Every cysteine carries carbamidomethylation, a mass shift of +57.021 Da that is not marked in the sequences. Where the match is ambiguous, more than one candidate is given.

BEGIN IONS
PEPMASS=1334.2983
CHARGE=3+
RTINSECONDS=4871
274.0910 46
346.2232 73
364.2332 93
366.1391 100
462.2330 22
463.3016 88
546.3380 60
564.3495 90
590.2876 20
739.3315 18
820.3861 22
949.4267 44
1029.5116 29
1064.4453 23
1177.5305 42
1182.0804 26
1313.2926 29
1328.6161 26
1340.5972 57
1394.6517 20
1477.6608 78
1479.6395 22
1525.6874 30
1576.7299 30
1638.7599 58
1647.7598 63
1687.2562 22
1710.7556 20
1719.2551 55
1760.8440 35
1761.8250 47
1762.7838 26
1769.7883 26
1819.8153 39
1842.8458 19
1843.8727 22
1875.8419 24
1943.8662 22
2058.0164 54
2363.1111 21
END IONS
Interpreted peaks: 462.2330 -> y_3 +WEK, 590.2876 -> y_4 +Q, 820.3861 -> y_6 +TE, 949.4267 -> y_7 +E, 1064.4453 -> y_8 +D, 1177.5305 -> y_9 +L, 1340.5972 -> y_10 +Y, 1477.6608 -> y_11 +H, 739.3315 -> y_11²⁺, 1576.7299 -> y_12 +V, 1647.7598 -> y_13 +A, 1760.8440 -> y_14 +I, 2058.0164 -> y_17 +PTV, 1029.5116 -> y_17²⁺, 2363.1111 -> y_20 +GM[Oxidation]T, 1182.0804 -> y_20²⁺, 1719.2551 -> y_30²⁺, 1769.7883 -> y_31²⁺ +T, 1875.8419 -> y_33²⁺ +IV, 364.2332 -> b_3 +HLI, 463.3016 -> b_4 +V, 564.3495 -> b_5 +T, 1394.6517 -> b_13, 1525.6874 -> b_14 +M, 1638.7599 -> b_15 +I, 1943.8662 -> b_18 +GM[Oxidation]T, 1687.2562 -> y_30-CH4SO²⁺, 1710.7556 -> y_30-NH3²⁺, 1843.8727 -> y_33-CH4SO²⁺, 346.2232 -> b_3-H2O, 546.3380 -> b_5-H2O, 1761.8250 -> b_32-NH3²⁺, 1328.6161 -> precursor-NH3³⁺
Best match: HLIVTPSGCGEQ[Deamidated]NMIGM[Oxidation]TPTVIAVHYLDETEQWEK [weak, 45%]; or HLIVTPSGCGEQN[Deamidated]MIGM[Oxidation]TPTVIAVHYLDETEQWEK [weak, 45%]
Positional isomers that this scan does not fully resolve.
Source protein: Complement C3 (C3, P01024)
Residues: 1002-1036
Neutral mass: 3999.873 Da

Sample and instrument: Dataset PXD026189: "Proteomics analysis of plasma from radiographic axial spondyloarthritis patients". Derived from Homo sapiens. The sample: material: depleted plasma; treatment: adalimumab; clinical group: axial spondyloarthritis, non-responder. Proteins were proteolysed with trypsin. The mass spectrometer used for acquisition was Q Exactive HF.